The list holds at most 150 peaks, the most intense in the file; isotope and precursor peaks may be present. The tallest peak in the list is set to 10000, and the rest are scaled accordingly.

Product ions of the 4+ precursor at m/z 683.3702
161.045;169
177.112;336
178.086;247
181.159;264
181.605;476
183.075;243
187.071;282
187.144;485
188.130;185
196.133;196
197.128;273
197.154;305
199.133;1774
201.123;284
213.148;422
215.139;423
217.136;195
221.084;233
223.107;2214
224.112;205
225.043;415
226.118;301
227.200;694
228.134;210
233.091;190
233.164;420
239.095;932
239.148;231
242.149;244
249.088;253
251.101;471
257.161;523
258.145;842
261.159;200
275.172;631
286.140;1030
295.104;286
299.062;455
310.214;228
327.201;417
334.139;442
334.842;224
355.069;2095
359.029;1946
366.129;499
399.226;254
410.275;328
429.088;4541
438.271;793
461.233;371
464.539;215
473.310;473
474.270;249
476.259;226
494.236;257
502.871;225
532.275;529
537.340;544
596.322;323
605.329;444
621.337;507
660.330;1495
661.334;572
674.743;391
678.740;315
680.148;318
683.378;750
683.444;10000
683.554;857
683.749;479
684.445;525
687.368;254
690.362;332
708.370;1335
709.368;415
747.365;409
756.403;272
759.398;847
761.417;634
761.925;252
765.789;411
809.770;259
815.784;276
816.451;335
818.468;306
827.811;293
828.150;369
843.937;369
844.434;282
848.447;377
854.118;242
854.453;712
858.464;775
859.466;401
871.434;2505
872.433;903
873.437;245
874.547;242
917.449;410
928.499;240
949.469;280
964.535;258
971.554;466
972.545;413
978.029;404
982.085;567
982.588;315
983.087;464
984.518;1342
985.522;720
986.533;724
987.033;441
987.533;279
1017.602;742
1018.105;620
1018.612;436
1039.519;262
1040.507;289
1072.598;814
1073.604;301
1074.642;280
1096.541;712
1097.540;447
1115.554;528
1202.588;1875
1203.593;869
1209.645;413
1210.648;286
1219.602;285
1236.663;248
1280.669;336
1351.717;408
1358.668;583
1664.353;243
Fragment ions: 275.172 is y2+ +QK | 461.233 is y4+ +AD | 532.275 is y5+ +A | 660.330 is y7+ +GA | 759.398 is y8+ +V | 858.464 is y9+ +V | 971.554 is y10+ +I | 1072.598 is y11+ +T | 605.329 is y12++ +H | 1351.717 is y14+ +AA | 815.784 is y25+++ | 854.118 is y26+++ +D | 286.140 is b2+ +[+57.0215]-ID | 399.226 is b3+ +L | 949.469 is b9+ | 1096.541 is b10+ +F | 1209.645 is b11+ +I | 1280.669 is b12+ +A | 690.362 is b13++ +V | 761.417 is b15++ +AA | 986.533 is b19++ | 257.161 is y2-H2O+ | 596.322 is b11-H2O++ | 258.145 is a2+ | 228.134 is internal VGA | 242.149 is internal LGA | 327.201 is internal VVGA | 661.334 is y7+ 13C | 761.925 is b15++ 13C | 854.453 is y26+++ 13C | 859.466 is y9+ 13C | 987.033 is b19++ 13C | 987.533 is b19++ 13C2 | 1073.604 is y11+ 13C | 1097.540 is b10+ 13C | 1210.648 is b11+ 13C
Matches:
* [+57.0215]-IDLGAHIDGFIAVAAHTIVVGAAADQK	highly likely, 85%
Mods: carbamidomethylation on the N-terminus
Chemical formula: C122H196N34O37
Calculated mass: 2729.4501 Da
Precursor mass error: +0.6 ppm
Share of listed intensity explained: 22%
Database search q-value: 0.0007

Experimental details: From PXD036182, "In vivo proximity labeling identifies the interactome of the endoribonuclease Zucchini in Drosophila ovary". Derived from Drosophila melanogaster. The sample: material: ovary; extract: streptavidin-enriched biotinylated peptides. The enzyme used for digestion was trypsin. Note that the data were acquired on Orbitrap Eclipse with HCD fragmentation.